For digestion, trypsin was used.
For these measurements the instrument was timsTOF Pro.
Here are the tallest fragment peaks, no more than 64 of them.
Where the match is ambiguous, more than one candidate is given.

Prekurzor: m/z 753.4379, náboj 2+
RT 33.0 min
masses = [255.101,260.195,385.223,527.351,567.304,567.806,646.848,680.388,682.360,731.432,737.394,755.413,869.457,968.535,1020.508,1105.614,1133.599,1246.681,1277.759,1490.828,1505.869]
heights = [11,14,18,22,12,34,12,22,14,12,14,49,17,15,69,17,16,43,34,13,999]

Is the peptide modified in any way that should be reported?
No, none.

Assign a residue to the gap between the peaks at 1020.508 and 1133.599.
Spacing 113.091 -> leucine or isoleucine (L/I), residue mass 113.084.

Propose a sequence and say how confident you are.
{"LDRPTPGPGEILIK": "near certain, 99%"}

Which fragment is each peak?
260.195 = y2, 385.223 = b3, 567.304 = b11 2+, 680.388 = b13 2+, 737.394 = b7, 1020.508 = b10, 1133.599 = b11, 1246.681 = b12, 1277.759 = y12, 1505.869 = prec

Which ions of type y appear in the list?
y2 and y12.

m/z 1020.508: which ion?
At m/z 1020.508 the ion is b10, which denotes the first 10 residues (LDRPTPGPGE), charge 1+.

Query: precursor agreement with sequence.
Calc. m/z 753.4379, error -0.1 ppm.

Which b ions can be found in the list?
b3, b7, b10, b11, b12 and b13.